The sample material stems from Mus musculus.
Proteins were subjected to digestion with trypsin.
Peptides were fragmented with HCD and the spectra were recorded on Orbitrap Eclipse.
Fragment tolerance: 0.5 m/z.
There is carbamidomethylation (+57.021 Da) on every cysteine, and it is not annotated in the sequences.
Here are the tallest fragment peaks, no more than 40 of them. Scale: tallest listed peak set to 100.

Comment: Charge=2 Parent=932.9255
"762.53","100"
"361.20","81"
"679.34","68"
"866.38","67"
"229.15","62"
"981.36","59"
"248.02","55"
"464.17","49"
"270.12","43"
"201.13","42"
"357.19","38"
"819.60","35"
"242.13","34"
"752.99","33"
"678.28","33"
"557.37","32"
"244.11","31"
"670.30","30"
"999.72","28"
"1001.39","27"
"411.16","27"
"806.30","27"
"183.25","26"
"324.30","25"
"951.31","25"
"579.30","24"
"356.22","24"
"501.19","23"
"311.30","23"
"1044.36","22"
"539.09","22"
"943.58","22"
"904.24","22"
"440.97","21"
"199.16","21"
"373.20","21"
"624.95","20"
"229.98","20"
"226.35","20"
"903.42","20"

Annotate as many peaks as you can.
464.17 y3 | 579.30 y4 | 678.28 y5 | 866.38 y7 | 981.36 y8 | 762.53 y13 2+ | 229.15 b2 | 557.37 b5 | 670.30 b6 | 324.30 b3-H2O | 201.13 a2

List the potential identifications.
1. EVLQSLVDDGMVDCER [0.99]

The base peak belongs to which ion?
m/z 762.53 is labelled y13 2+, which refers to the last 13 residues (QSLVDDGMVDCER), charge 2+.

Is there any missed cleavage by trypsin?
Missed cleavages: none.

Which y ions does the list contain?
y3, y4, y5, y7, y8 and y13.

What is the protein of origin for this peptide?
Meiotic nuclear division protein 1 homolog (Mnd1, Q8K396), residues 49 to 64.